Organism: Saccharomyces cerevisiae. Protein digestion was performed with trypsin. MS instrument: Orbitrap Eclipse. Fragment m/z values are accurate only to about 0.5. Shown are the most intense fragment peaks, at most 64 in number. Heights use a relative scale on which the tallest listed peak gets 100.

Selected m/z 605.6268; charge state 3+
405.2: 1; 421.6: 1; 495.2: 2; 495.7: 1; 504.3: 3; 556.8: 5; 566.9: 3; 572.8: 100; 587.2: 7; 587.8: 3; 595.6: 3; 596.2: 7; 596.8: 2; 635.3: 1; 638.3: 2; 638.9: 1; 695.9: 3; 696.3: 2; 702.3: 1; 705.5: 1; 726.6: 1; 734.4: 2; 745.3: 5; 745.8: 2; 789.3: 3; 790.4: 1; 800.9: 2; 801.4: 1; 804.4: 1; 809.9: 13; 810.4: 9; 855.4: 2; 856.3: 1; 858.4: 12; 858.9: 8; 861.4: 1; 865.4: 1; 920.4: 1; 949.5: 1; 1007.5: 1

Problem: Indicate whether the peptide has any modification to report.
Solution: Modifications to report: none.

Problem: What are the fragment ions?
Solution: 638.3 [y11^2]; 695.9 [y12^2]; 745.3 [y13^2]; 809.9 [y14^2]; 858.4 [y15^2]; 572.8 [y15^3]; 800.9 [y14-H2O^2]

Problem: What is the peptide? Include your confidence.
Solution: VPEVDGEEVQEEAEKK (high, 99%)

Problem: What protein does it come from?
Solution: RNA polymerase II degradation factor 1 (DEF1, P35732), residues 314 to 329.